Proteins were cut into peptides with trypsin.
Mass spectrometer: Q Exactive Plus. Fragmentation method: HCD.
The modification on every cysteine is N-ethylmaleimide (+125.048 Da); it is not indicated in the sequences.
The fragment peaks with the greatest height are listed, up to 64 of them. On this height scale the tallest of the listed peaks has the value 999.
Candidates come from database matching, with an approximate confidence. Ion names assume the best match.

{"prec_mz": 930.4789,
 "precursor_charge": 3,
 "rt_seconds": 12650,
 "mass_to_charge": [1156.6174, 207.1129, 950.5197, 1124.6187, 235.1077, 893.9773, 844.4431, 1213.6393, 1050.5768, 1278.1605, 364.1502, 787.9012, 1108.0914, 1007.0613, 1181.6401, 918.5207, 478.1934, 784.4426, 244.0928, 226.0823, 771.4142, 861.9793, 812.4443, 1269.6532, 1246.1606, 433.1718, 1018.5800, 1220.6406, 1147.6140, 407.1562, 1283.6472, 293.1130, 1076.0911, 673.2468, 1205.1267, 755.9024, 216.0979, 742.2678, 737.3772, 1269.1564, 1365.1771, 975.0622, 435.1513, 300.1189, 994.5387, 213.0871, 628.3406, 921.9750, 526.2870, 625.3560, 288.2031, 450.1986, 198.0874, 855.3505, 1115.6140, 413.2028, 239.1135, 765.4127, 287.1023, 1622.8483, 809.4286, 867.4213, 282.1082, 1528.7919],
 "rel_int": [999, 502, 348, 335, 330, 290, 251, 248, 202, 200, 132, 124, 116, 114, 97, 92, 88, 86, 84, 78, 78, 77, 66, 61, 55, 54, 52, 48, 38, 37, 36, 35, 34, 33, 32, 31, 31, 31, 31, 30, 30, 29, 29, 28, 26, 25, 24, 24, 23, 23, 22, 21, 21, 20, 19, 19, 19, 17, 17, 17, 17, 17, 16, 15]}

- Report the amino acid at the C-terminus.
  Arginine [R].

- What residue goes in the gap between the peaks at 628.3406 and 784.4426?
  Delta = 156.1020; match: arginine (R) (residue mass 156.1011).

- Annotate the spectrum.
  y5 = 628.3406 | y6 = 784.4426 | y12²⁺ = 737.3772 | y13²⁺ = 787.9012 | y14²⁺ = 844.4431 | y15²⁺ = 893.9773 | y16²⁺ = 950.5197 | y17²⁺ = 1007.0613 | y18²⁺ = 1050.5768 | y19²⁺ = 1108.0914 | y20²⁺ = 1156.6174 | y21²⁺ = 1213.6393 | y21³⁺ = 809.4286 | y22²⁺ = 1278.1605 | b2 = 235.1077 | b3 = 364.1502 | b4 = 478.1934 | y13-CH4SO²⁺ = 755.9024 | y14-CH4SO²⁺ = 812.4443 | y15-CH4SO²⁺ = 861.9793 | y16-CH4SO²⁺ = 918.5207 | y17-CH4SO²⁺ = 975.0622 | y18-CH4SO²⁺ = 1018.5800 | y19-CH4SO²⁺ = 1076.0911 | y20-CH4SO²⁺ = 1124.6187 | y20-H2O²⁺ = 1147.6140 | y21-CH4SO²⁺ = 1181.6401 | y21-NH3²⁺ = 1205.1267 | y22-CH4SO²⁺ = 1246.1606 | y22-H2O²⁺ = 1269.1564 | y22-NH3²⁺ = 1269.6532 | b6-NH3 = 673.2468 | a2 = 207.1129 | a4 = 450.1986 | internal PD = 213.0871 | internal EN-CO = 216.0979 | internal EN-H2O = 226.0823 | internal EN = 244.0928 | internal PDS-H2O = 282.1082 | internal YE = 293.1130 | internal PDS = 300.1189 | internal YEN = 407.1562 | internal PDSL = 413.2028 | internal PDSLL = 526.2870 | internal PDSLLV = 625.3560

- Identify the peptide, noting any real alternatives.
  * AYENPDSLLVLTQIVM(ox)SDRPVQER (99%)